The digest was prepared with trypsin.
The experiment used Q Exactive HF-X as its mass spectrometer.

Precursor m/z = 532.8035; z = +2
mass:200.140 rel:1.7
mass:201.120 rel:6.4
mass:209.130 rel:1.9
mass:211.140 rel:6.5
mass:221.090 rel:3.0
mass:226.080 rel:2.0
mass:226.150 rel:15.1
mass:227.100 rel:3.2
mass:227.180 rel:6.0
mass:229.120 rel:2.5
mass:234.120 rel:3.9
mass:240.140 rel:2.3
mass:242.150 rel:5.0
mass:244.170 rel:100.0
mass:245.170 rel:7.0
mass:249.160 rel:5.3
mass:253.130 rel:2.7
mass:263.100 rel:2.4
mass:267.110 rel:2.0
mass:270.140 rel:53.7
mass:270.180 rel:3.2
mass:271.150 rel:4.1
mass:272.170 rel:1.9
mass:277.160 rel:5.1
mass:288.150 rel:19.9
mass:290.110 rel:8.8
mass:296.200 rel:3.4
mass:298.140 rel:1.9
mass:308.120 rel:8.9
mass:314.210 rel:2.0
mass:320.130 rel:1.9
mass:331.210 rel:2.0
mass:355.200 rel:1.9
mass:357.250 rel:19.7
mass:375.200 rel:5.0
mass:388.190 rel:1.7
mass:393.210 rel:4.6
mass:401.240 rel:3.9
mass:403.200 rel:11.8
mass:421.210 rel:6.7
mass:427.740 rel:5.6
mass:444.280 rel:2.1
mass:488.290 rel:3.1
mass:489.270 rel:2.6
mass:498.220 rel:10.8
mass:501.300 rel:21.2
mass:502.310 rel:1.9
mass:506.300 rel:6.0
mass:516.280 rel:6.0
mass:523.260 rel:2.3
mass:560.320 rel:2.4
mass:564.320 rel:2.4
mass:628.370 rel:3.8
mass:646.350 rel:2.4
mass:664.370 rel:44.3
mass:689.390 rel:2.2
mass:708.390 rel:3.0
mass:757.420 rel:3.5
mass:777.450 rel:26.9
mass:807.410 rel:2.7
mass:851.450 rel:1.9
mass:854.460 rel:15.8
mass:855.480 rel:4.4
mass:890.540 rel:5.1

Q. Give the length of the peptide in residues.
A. 10 residues in total.

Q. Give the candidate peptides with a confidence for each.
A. SSLLYGSIPK
How sure: 0.99

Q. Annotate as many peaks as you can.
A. [(244.17, "y2"), (270.14, "b3-H2O"), (664.37, "y6"), (777.45, "y7"), (501.30, "y5"), (288.15, "b3"), (357.25, "y3"), (421.21, "internal-LYGS"), (890.54, "y8"), (242.15, "y5-H2O 2+"), (401.24, "b4"), (221.09, "internal-YG"), (646.35, "y6-H2O"), (444.28, "y4"), (314.21, "internal-SLL"), (355.20, "internal-GSIP")]